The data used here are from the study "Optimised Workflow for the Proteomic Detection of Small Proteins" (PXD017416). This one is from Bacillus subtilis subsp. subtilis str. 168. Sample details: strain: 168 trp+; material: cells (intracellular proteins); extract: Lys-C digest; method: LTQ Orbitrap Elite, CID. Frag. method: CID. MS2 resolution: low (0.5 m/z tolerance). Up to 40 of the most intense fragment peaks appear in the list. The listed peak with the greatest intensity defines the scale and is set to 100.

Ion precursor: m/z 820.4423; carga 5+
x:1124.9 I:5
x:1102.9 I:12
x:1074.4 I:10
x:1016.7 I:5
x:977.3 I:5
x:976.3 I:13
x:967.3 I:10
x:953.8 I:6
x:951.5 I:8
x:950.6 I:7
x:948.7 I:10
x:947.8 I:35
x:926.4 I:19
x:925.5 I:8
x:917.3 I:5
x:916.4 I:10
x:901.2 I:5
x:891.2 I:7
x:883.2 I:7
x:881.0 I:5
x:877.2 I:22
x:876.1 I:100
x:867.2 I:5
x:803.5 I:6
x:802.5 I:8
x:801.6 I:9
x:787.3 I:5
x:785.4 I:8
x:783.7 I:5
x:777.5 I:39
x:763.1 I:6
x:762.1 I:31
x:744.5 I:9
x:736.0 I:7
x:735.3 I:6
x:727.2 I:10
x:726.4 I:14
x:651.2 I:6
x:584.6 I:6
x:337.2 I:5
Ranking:
1) ALIVTADANEAVALSARNIPGVTVVEANGINVLDVVN[Deamidated]HEK at M+1 | 0.20
2) ALIVTADANEAVALSARN[Deamidated]IPGVTVVEAN[Deamidated]GINVLDVVNHEK | 0.15
3) ALIVTADAN[Deamidated]EAVALSARNIPGVTVVEAN[Deamidated]GINVLDVVNHEK | 0.15
4) ALIVTADANEAVALSARNIPGVTVVEAN[Deamidated]GINVLDVVN[Deamidated]HEK | 0.10
5) something else | 0.40
Assigned peaks under the best match: 726.4: y6; 762.1: y14(2+); 876.1: y16(2+); 891.2: b18(2+); 925.5: y17(2+); 947.8: b19(2+); 976.3: y18(2+); 1074.4: b22(2+); 1102.9: y21(2+); 1124.9: b23(2+)